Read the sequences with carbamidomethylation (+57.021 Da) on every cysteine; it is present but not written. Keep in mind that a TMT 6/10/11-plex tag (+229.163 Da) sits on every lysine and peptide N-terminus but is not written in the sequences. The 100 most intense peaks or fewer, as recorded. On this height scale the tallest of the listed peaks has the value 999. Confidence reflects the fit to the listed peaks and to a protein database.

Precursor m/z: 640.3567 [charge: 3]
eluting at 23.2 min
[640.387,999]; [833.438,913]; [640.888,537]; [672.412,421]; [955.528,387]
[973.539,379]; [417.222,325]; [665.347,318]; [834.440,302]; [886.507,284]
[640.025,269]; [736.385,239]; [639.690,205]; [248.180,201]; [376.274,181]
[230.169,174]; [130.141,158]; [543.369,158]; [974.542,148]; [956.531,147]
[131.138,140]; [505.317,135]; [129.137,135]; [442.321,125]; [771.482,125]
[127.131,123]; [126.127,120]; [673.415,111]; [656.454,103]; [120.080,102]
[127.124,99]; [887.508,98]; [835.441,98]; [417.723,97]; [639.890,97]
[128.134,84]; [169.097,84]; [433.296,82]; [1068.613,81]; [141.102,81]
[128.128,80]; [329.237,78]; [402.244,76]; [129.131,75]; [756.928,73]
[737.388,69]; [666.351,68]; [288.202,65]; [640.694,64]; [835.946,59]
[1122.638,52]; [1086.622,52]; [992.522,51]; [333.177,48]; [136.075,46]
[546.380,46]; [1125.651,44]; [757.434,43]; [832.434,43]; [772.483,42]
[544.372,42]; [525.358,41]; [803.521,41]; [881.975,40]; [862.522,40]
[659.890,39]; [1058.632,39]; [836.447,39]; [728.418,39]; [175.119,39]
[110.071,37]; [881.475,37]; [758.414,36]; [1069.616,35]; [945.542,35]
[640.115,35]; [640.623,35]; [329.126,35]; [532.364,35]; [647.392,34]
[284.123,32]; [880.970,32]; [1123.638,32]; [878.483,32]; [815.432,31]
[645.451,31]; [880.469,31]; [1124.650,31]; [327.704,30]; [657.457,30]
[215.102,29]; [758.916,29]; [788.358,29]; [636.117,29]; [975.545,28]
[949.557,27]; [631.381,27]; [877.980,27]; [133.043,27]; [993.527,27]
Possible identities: {"VITEVDSIPACEK": 0.99}
PTMs: only the fixed ones | Chemical formula: C78[13C]8H145N17[15N]2O27S | Calculated mass: 1918.0487 Da | Share of listed intensity explained: 63% | Bond coverage: 12 of 12 | Protein: Putative pre-mRNA splicing protein (CTHT_0008120, G0RZZ0) | Location: 36-48 | Taxon: Chaetomium thermophilum | Residues the ladder does not order: none
Annotation:
376.274  y1+
505.317  y2+
665.347  y3+
333.177  y3++
736.385  y4+
833.438  y5+
417.222  y5++
329.237  b1+
442.321  b2+
543.369  b3+
672.412  b4+
771.482  b5+
886.507  b6+
973.539  b7+
1086.622  b8+
815.432  y5-H2O+
525.358  b3-H2O+
955.528  b7-H2O+
1068.613  b8-H2O+
945.542  a7+
1058.632  a8+
141.102  int. PA-CO
169.097  int. PA
215.102  int. VD
329.126  int. PAC
133.043  C(cam) immonium
230.169  intact tag
126.127  reporter ion
127.124  reporter ion
127.131  reporter ion
128.128  reporter ion
128.134  reporter ion
129.131  reporter ion
129.137  reporter ion
130.141  reporter ion
131.138  reporter ion
417.723  y5++ isotope
544.372  b3+ isotope
666.351  y3+ isotope
673.415  b4+ isotope
737.388  y4+ isotope
772.483  b5+ isotope
834.440  y5+ isotope
835.441  y5+ 2nd isotope
836.447  y5+ 3rd isotope
887.508  b6+ isotope
956.531  b7-H2O+ isotope
974.542  b7+ isotope
975.545  b7+ 2nd isotope
1069.616  b8-H2O+ isotope

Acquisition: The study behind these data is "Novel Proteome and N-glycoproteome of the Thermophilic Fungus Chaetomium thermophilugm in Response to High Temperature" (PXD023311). Species: Thermochaetoides thermophila. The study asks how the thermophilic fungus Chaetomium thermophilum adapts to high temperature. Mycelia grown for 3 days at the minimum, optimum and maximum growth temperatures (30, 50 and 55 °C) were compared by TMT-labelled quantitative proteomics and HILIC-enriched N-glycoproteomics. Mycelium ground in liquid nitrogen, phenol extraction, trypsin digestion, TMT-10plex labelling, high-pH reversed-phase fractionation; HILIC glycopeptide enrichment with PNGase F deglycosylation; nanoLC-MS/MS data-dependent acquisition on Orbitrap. Recorded for this sample: strain: CGMCC 3.17990; material: mycelium; medium: CCM medium; time: 3 days growth; temperature: 30, 50 and 55 °C mixed in one TMT set; fraction: 11. Digestion of the proteins employed trypsin. The instrument in this experiment was Q Exactive Plus; ions were fragmented by HCD.